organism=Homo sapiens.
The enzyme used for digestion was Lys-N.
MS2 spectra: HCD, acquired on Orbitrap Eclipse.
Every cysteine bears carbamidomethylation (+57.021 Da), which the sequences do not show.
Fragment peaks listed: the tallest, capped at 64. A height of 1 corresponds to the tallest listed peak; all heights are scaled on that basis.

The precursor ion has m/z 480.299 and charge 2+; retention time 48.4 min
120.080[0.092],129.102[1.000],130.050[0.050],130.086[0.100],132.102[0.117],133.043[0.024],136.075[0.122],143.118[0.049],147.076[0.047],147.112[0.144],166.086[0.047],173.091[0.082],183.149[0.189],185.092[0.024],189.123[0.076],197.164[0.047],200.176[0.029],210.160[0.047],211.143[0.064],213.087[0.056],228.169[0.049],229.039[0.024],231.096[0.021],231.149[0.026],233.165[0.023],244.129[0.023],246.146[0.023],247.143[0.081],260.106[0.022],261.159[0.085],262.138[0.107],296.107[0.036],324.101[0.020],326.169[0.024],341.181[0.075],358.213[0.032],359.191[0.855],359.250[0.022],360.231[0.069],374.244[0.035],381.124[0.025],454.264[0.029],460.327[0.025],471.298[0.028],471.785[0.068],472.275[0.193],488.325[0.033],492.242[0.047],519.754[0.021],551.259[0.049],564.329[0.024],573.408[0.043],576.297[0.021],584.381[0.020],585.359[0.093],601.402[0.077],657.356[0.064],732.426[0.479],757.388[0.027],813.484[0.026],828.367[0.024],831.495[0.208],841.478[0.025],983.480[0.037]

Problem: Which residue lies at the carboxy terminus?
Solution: Lysine (K)

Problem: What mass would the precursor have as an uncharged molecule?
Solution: That works out to 958.583 Da: (m/z − 1.00728) × 2.

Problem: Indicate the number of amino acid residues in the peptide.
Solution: Residues: 8.

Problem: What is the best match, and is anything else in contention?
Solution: KVFLLPDK
Confidence: secure

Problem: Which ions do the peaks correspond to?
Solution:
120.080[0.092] [imm(F)],129.102[1.000] [y1-H2O],130.050[0.050] [unassigned],130.086[0.100] [y1-NH3],132.102[0.117] [unassigned],133.043[0.024] [unassigned],136.075[0.122] [unassigned],143.118[0.049] [unassigned],147.076[0.047] [unassigned],147.112[0.144] [y1],166.086[0.047] [unassigned],173.091[0.082] [unassigned],183.149[0.189] [unassigned],185.092[0.024] [PD-CO internal],189.123[0.076] [unassigned],197.164[0.047] [unassigned],200.176[0.029] [a2],210.160[0.047] [b2-H2O],211.143[0.064] [b2-NH3],213.087[0.056] [PD internal],228.169[0.049] [b2],229.039[0.024] [unassigned],231.096[0.021] [unassigned],231.149[0.026] [unassigned],233.165[0.023] [FL-CO internal],244.129[0.023] [y2-H2O],246.146[0.023] [unassigned],247.143[0.081] [VF internal],260.106[0.022] [unassigned],261.159[0.085] [FL internal],262.138[0.107] [y2],296.107[0.036] [unassigned],324.101[0.020] [unassigned],326.169[0.024] [LPD internal],341.181[0.075] [y3-H2O],358.213[0.032] [b3-NH3],359.191[0.855] [y3],359.250[0.022] [unassigned],360.231[0.069] [unassigned],374.244[0.035] [FLL internal],381.124[0.025] [unassigned],454.264[0.029] [y4-H2O],460.327[0.025] [a4],471.298[0.028] [parent-H2O++],471.785[0.068] [parent-NH3++],472.275[0.193] [y4],488.325[0.033] [b4],492.242[0.047] [unassigned],519.754[0.021] [unassigned],551.259[0.049] [unassigned],564.329[0.024] [unassigned],573.408[0.043] [a5],576.297[0.021] [unassigned],584.381[0.020] [b5-NH3],585.359[0.093] [y5],601.402[0.077] [b5],657.356[0.064] [unassigned],732.426[0.479] [y6],757.388[0.027] [unassigned],813.484[0.026] [b7],828.367[0.024] [unassigned],831.495[0.208] [y7],841.478[0.025] [unassigned],983.480[0.037] [unassigned]

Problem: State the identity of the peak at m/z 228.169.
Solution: m/z 228.169 is assigned as b2, that is, the first 2 residues (KV), charge 1+.

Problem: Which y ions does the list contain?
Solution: y1, y2, y3, y4, y5, y6 and y7.

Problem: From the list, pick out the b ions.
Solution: b2, b4, b5 and b7.